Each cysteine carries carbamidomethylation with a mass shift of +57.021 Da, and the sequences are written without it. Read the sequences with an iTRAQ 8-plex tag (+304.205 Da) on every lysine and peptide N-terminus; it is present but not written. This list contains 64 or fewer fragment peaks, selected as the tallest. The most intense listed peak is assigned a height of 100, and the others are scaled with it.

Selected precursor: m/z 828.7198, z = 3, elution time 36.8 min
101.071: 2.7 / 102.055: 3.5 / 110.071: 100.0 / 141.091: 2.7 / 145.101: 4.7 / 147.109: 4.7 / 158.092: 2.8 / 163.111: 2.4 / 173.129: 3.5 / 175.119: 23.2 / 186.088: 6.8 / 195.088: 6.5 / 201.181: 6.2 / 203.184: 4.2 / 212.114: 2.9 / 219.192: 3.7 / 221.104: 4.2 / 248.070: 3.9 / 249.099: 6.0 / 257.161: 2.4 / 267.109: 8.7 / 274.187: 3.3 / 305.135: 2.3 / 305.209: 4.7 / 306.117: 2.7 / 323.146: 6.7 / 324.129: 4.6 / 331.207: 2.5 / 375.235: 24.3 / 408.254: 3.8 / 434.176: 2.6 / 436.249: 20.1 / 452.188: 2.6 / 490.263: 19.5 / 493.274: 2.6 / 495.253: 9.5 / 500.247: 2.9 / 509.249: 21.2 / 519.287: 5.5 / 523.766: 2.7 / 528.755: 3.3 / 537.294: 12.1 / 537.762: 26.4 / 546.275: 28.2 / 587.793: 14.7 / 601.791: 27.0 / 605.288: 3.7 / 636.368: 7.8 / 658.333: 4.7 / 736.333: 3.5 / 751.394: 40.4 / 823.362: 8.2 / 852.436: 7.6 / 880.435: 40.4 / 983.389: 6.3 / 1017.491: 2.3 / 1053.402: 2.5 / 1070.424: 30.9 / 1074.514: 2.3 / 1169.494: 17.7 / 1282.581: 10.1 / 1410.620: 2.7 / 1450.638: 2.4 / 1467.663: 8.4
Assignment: MTVDEHGQLVSCSMDDTVR, firm, 99%
Modified residues: only the fixed ones
Formula: C93[13C]7H166N29[15N]O37S3
Calculated monoisotopic mass: 2483.1397 Da
Share of listed intensity explained: 82%
Backbone bonds with an ion: 18 of 18
Observed mass: 2483.138 Da
Residues whose order the peaks leave open: none
Peak labels: {"H immonium": 110.071, "b5": 880.435, "b4": 751.394, "y9": 1070.424, "b8++": 601.791, "b7++": 537.762, "y3": 375.235, "y1": 175.119, "b6++": 509.249, "b1": 436.249, "y4": 490.263, "y10": 1169.494, "b2": 537.294, "y11": 1282.581, "EH internal": 267.109, "y13": 1467.663, "y7": 823.362, "b3": 636.368, "GQ internal": 186.088, "HGQ internal": 323.146, "HG internal": 195.088, "y8": 983.389, "EH-H2O internal": 249.099, "b2-H2O": 519.287, "b9++": 658.333, "EHG internal": 324.129, "SC internal": 248.070, "a1": 408.254, "y5": 605.288, "y6": 736.333, "E immonium": 102.055, "b7-H2O++": 528.755, "y2": 274.187, "b6-H2O++": 500.247, "y1-NH3": 158.092, "Q immonium": 101.071, "y12": 1410.620, "EHG-H2O internal": 306.117, "EHGQ internal": 452.188, "y9-NH3": 1053.402, "y2-NH3": 257.161, "y13-NH3": 1450.638, "b7": 1074.514, "b6": 1017.491}

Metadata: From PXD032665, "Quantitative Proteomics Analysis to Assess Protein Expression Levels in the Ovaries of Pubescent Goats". Organism(s): Capra hircus. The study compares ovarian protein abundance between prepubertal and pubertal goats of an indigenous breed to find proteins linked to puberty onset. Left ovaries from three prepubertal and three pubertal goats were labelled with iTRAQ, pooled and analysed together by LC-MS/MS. Sample details: strain: Anhui white goat; material: ovary; itraq mix: prepubertal and pubertal ovaries. Proteins were proteolysed with trypsin. Mass spectrometer used: Q Exactive HF.